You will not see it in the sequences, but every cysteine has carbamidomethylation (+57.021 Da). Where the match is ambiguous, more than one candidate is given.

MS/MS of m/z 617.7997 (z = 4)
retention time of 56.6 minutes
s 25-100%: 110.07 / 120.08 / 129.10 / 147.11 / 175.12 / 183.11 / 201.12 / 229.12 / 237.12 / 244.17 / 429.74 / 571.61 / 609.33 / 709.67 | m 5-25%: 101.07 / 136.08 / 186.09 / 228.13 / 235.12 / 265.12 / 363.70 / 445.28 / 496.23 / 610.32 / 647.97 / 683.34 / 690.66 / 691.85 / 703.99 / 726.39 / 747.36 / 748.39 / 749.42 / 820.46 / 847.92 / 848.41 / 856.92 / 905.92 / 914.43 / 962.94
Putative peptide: EVLGGANDGCLYVFDREQNRR [99%]
Modifications: only the fixed ones
Molecular formula: C103H162N34O35S
Calculated monoisotopic mass: 2467.1663 Da
Precursor error: +1.4 ppm
Intensity explained: 60%
Cleavages seen: 11 of 20
From protein: DDB1- and CUL4-associated factor 11 (DCAF11, Q8TEB1)
Species: Homo sapiens
Neutral mass: 2467.170 Da
Residues the ladder does not order: E1-V2, G5-A6, G9-C10, V13-D15, R16-R20
What each peak is: {"201.12": "a2", "175.12": "y1", "120.08": "immonium F", "709.67": "y18^3", "229.12": "b2", "429.74": "y6^2", "571.61": "y13^3", "856.92": "y13^2", "848.41": "y13-NH3^2", "136.08": "immonium Y", "101.07": "immonium Q", "610.32": "y9^2", "228.13": "internal LGG", "683.34": "y10-NH3^2", "186.09": "internal AN", "647.97": "y15^3", "691.85": "y10^2", "905.92": "y14-NH3^2", "847.92": "y13-H2O^2", "748.39": "y11^2", "690.66": "y17^3", "747.36": "y19^3", "914.43": "y14^2", "962.94": "y15-NH3^2"}

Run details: Taxon: Homo sapiens. Experimental condition: material: liver tissue; method: LC-MS/MS, Q Exactive HF. Digest: trypsin. Fragmentation used: HCD.